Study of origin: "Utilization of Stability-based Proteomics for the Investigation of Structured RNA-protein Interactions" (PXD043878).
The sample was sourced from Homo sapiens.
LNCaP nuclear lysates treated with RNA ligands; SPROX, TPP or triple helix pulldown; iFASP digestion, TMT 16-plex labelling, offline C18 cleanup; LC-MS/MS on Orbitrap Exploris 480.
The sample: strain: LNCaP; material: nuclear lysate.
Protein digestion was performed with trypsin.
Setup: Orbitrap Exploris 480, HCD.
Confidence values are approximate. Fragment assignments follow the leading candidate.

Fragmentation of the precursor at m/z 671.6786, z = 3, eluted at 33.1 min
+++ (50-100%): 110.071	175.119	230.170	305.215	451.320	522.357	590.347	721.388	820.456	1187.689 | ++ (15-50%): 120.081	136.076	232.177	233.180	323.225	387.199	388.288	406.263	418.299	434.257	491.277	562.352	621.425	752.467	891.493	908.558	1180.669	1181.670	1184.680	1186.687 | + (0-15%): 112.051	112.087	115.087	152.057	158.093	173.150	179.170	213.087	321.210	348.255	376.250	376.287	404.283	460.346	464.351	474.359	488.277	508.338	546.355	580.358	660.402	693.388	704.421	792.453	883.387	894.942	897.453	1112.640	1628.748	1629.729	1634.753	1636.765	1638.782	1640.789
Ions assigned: y1 (175.119), b1 (434.257), y1-NH3 (158.093), y3-CH4SO (387.199), a1 (406.263), immonium R-NH3 (112.087), immonium F (120.081), immonium Y (136.076), whole tag (305.215)
Interpretation: (tmtpro)-EAK(tmtpro)EYFADM(ox)ER, probability 0.60 / other, probability 0.40
Measured neutral mass: 2012.014 Da